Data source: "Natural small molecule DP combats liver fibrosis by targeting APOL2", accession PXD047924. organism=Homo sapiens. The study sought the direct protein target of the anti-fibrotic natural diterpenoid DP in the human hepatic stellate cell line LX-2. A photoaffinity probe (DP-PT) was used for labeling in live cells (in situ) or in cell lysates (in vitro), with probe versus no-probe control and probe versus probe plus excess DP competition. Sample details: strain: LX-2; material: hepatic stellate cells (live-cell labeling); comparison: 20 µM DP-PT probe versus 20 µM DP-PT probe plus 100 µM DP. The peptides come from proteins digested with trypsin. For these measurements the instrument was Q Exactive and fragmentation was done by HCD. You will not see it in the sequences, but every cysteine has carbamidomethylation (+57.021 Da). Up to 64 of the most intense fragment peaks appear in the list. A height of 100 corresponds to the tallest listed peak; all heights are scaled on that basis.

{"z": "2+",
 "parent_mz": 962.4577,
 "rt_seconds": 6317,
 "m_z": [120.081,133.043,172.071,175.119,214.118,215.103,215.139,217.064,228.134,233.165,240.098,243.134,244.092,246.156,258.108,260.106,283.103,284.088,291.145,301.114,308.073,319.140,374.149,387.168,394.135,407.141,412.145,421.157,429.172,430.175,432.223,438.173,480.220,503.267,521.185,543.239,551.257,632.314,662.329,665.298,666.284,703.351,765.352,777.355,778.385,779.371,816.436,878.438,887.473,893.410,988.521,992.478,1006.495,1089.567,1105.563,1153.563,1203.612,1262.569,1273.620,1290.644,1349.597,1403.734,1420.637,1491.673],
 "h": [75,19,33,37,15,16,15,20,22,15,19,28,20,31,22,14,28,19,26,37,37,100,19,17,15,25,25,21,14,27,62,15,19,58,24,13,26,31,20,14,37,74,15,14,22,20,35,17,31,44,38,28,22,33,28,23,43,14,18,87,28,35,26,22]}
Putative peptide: [Carbamyl]-AVCM[Oxidation]LSNTTAIAEAWAR, probability 80%
Fragment ions: 1290.644: y12; 703.351: y6; 503.267: y4; 1203.612: y11; 988.521: y9; 175.119: y1; 1403.734: y13; 816.436: y7; 1089.567: y10; 632.314: y5; 246.156: y2; 887.473: y8; 407.141: VCM[Oxidation] internal; 521.185: b4; 421.157: CM[Oxidation]L internal; 374.149: b3; 133.043: immonium C(cam); 1273.620: y12-NH3; 387.168: EAW internal; 214.118: b2